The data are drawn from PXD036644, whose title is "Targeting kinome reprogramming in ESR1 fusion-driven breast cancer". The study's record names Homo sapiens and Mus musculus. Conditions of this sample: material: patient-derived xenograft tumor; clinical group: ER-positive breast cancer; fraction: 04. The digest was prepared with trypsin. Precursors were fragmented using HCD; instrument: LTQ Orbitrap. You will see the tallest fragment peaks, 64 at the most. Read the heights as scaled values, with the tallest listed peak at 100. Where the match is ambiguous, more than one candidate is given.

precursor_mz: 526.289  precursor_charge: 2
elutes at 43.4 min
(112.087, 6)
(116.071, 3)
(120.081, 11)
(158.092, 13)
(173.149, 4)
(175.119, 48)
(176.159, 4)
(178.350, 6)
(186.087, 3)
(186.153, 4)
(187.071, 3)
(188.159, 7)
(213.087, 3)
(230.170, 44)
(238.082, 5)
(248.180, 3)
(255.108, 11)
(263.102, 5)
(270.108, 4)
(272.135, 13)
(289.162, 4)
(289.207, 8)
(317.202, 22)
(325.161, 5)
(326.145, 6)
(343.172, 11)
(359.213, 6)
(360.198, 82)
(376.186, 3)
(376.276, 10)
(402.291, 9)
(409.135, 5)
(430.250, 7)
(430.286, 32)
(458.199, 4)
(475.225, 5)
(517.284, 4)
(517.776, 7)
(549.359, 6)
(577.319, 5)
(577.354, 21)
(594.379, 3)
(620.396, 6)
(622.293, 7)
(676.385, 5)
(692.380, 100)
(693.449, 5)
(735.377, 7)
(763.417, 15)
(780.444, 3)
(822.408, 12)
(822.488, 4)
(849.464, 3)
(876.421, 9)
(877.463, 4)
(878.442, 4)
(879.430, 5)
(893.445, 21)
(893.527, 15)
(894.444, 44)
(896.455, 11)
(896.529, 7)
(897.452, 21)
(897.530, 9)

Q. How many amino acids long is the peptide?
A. The peptide is 7 residues long.

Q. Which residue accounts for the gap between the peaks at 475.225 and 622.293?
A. The gap is 147.068, which matches phenylalanine (F), residue mass 147.068.

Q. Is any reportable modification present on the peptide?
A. Yes, a TMT 6/10/11-plex tag on the N-terminus.

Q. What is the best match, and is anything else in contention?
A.
- (tmt)-SLFDANR	99%

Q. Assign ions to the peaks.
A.
m/z 175.119: y1 +R
m/z 289.162: y2 +N
m/z 360.198: y3 +A
m/z 475.225: y4 +D
m/z 622.293: y5 +F
m/z 735.377: y6 +L
m/z 317.202: b1 +(tmt)-S
m/z 430.286: b2 +L
m/z 577.354: b3 +F
m/z 692.380: b4 +D
m/z 763.417: b5 +A
m/z 877.463: b6 +N
m/z 158.092: y1-NH3
m/z 272.135: y2-NH3
m/z 343.172: y3-NH3
m/z 458.199: y4-NH3
m/z 289.207: a1
m/z 402.291: a2
m/z 549.359: a3
m/z 849.464: a6
m/z 517.284: parent-H2O++
m/z 517.776: parent-NH3++
m/z 186.087: internal AN
m/z 187.071: internal DA
m/z 263.102: internal FD
m/z 376.186: internal LFD
m/z 112.087: R-NH3 immonium
m/z 120.081: F immonium
m/z 230.170: tag ion